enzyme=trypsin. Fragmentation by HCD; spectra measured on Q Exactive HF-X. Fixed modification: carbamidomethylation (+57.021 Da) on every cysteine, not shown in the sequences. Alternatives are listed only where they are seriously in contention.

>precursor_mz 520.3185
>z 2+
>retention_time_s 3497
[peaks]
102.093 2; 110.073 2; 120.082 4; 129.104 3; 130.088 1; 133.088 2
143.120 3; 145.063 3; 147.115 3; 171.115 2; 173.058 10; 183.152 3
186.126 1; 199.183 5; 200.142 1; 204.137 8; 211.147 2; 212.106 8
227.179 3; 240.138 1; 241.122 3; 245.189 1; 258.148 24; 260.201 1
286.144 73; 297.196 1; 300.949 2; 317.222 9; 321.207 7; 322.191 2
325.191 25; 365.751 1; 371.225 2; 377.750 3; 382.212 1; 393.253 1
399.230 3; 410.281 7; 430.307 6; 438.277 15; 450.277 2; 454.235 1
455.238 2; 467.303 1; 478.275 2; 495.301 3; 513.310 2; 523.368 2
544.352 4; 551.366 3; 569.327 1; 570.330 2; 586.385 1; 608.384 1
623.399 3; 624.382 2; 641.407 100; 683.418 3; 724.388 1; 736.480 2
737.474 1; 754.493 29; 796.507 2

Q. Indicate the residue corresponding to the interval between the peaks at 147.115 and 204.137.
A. The residue matching the gap of 57.022 is glycine (G), residue mass 57.021.

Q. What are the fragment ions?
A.
641.407	y6
286.144	b3
754.493	y7
325.191	internal-LPN
258.148	a3
438.277	internal-LLPN
173.058	b2
317.222	y3
212.106	internal-PN
204.137	y2
321.207	y6^2
430.307	y4
199.183	internal-LL-CO
544.352	y5
129.104	y1-H2O
399.230	b4
227.179	internal-LL
377.750	y7^2
147.115	y1
495.301	internal-PNLLG
183.152	internal-LP-CO
143.120	internal-GL-CO
145.063	a2
171.115	internal-GL
211.147	internal-LP
624.382	y6-NH3
478.275	b5-H2O
130.088	y1-NH3
186.126	y2-H2O

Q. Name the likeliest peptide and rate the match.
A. DGLLPNLLGK, probability 99%

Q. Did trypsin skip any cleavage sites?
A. Missed sites: 0.

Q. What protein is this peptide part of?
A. DUF2507 domain-containing protein (CKN69_12935, A0A7Z8CYJ8, Carnobacterium divergens), residues 29 to 38; the same sequence is also encoded elsewhere (other genes: 1).

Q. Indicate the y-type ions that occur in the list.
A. y1, y2, y3, y4, y5, y6 and y7.

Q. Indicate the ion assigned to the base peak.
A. That's y6 at m/z 641.407, in other words the last 6 residues (PNLLGK), charge 1+.